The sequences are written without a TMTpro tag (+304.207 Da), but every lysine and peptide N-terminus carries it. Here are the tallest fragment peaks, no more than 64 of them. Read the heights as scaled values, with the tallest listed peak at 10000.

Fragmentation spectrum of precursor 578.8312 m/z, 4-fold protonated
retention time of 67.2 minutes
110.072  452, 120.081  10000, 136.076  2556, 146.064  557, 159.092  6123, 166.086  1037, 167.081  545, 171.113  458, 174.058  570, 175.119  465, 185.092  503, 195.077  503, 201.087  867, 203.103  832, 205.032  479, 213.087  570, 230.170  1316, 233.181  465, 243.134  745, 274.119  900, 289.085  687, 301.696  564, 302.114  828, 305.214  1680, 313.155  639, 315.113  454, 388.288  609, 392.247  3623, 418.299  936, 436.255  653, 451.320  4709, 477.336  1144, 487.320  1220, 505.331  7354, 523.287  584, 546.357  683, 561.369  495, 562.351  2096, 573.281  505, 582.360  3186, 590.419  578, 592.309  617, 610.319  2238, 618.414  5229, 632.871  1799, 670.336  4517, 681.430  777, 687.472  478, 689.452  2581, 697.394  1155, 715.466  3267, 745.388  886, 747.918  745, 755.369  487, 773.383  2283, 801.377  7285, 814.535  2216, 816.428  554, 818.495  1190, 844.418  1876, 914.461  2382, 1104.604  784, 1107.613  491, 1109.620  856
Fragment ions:
451.32 y1 +K
632.87 y8 2+
697.39 y9 2+ +E
747.92 y10 2+ +T
392.25 b1 +S
505.33 b2 +I
618.41 b3 +L
689.45 b4 +A
818.50 b5 +E
561.37 y2-H2O
562.35 y2-NH3
487.32 b2-H2O
477.34 a2
590.42 a3
305.21 tag ion
Assignment: SILAETEGMLRDLQK (very high)
Mass error: -4.7 ppm
Cleavages seen: 8 of 14
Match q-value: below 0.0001
Protein match: Ribosome-binding protein 1 (RRBP1, Q9P2E9)
Residues: 1133-1147
Observed mass: 2311.296 Da
Order not shown by the fragments: G8-Q14

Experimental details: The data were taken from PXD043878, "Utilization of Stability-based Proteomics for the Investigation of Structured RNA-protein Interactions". Material from Homo sapiens was analysed. Sample conditions: strain: LNCaP; material: nuclear lysate. The protease used was trypsin. These are HCD spectra acquired on Orbitrap Exploris 480.